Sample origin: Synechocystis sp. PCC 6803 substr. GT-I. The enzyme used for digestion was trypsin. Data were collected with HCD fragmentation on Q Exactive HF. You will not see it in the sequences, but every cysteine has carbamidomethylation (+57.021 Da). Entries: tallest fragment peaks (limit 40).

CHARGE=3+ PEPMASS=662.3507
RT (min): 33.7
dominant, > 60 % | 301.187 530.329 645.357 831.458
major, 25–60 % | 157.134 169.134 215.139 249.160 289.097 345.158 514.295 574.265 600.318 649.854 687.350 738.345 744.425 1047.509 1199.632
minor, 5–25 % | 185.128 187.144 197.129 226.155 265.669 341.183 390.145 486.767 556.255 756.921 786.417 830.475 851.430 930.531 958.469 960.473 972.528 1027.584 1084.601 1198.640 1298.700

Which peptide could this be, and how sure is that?
LACQTLVN(deam)GPVSVN(deam)TKPKG (99%)

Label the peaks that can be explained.
645.357: y6; 831.458: y8; 301.187: y3; 530.329: y5; 1199.632: y12; 169.134: internal-PV-CO; 289.097: internal-CQ; 744.425: y7; 649.854: y13++; 600.318: y12++; 514.295: y10++; 574.265: b5; 345.158: b3; 687.350: b6; 157.134: a2; 215.139: internal-TL; 185.128: b2; 226.155: internal-KP; 1084.601: y11; 187.144: internal-TL-CO; 556.255: b5-H2O; 1298.700: y13; 1027.584: y10; 786.417: b7; 756.921: y15++; 197.129: internal-PV; 958.469: b9; 265.669: y5++; 341.183: internal-GPVS; 930.531: y9; 390.145: internal-CQT

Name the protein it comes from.
Hydrogenase component (ssl3044, P74283), residues 81 to 99.

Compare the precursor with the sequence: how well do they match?
Error in ppm: +0.2 (calculated m/z 662.3506).

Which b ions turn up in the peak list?
b2, b3, b5, b6, b7 and b9.

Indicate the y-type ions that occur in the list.
y3, y5, y6, y7, y8, y9, y10, y11, y12, y13 and y15.